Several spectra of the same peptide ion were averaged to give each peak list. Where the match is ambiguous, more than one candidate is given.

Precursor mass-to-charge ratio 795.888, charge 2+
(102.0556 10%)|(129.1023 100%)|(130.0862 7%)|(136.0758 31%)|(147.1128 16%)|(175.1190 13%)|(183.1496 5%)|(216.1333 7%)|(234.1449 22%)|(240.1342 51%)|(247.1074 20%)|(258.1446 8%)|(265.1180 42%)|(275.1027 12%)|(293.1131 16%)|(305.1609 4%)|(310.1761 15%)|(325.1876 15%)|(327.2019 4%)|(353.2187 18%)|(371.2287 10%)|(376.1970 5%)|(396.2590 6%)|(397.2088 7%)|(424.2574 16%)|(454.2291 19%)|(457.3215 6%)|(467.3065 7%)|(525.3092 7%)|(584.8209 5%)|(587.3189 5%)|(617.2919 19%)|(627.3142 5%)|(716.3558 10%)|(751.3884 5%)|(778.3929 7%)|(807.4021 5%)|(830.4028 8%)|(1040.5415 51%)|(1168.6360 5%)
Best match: EYEKPLN[+0.9840]VYGYSK, probability 99%
PTMs: deamidation on N7
Share of listed intensity explained: 51%
Backbone bonds with an ion: 7 of 12
Source protein: ADP-L-glycero-D-manno-heptose-6-epimerase (hldD, P67910)
Position in protein: 132-144
Species: Escherichia coli
Annotated peaks: 147.1128: y1; 234.1449: y2; 397.2088: y3; 454.2291: y4; 617.2919: y5; 716.3558: y6; 293.1131: b2; 129.1023: y1-18; 130.0862: y1-17; 216.1333: y2-18; 275.1027: b2-18; 102.0556: a1; 265.1180: a2; 136.0758: imm Y

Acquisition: Sample species: Escherichia coli. Which fragmentation method? HCD.